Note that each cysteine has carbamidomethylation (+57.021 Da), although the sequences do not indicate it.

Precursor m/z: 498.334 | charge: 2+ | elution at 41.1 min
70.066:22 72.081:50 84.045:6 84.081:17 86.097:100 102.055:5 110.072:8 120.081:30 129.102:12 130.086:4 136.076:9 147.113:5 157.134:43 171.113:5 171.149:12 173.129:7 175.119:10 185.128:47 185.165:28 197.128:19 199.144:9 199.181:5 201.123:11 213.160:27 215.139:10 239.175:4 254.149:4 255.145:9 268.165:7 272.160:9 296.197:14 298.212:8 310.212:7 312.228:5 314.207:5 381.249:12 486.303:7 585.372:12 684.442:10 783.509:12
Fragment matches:
- 70.066: imm(P)
- 72.081: imm(V)
- 86.097: imm(L/I)
- 171.149: int. VV-CO
- 175.119: y1
- 185.165: a2
- 197.128: int. IT-H2O
- 199.144: int. VV
- 213.160: b2
- 215.139: int. IT
- 255.145: y2-NH3
- 296.197: int. VIT-H2O
- 298.212: int. VVV
- 312.228: b3
- 314.207: int. VIT
- 486.303: y4
- 585.372: y5
- 684.442: y6
- 783.509: y7
Candidate peptides:
#1 LVVVVITPR (confidence 99%)
Elemental formula: C47H86N12O11 | Bond coverage: 5 of 8 | Measured neutral mass: 994.653 Da | Order not fixed by the main ion series: L1-V2, I6-P8

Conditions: The proteins had been digested by trypsin. Fragmentation mode: HCD.